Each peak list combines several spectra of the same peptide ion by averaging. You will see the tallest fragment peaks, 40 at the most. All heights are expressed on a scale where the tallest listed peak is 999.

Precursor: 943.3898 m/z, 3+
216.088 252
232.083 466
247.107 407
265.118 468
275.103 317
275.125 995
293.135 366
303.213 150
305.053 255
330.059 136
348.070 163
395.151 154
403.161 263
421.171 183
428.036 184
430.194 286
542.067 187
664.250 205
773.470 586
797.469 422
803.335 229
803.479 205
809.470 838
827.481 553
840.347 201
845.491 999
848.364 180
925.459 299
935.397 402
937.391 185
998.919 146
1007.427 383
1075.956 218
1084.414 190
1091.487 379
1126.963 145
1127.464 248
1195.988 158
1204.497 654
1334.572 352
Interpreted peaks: 293.14 [y2 +HH], 430.19 [y3 +H], 848.36 [y7], 935.40 [y8 +S], 1091.49 [y10 +GV], 1334.57 [y12 +NE], 1007.43 [y18 2+], 1075.96 [y19 2+ +H], 1204.50 [y21 2+ +PC(cam)], 803.34 [y21 3+], 421.17 [b3 +EYQ], 1084.41 [b9], 275.13 [y2-H2O], 998.92 [y18-NH3 2+], 1195.99 [y21-NH3 2+], 275.10 [b2-H2O], 403.16 [b3-H2O], 265.12 [a2], 937.39 [p-H2O 3+], 395.15 [int. PC(cam)H], 664.25 [int. PC(cam)HGPD]
Suggested sequence: EYQPC(cam)HGPDC(cam)HLNEGVSGHSHHHH
Est. probability: 0.90
Modified residues: carbamidomethylation on C5 and carbamidomethylation on C10 | Monoisotopic mass: 2827.1477 Da | Species: Escherichia coli | Order not fixed by the main ion series: E1-Q3, P4-C5, G7-D9, C10-L12, N13-E14, G15-V16, G18-H21

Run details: This sample is of Escherichia coli origin. Ions fragmented via HCD.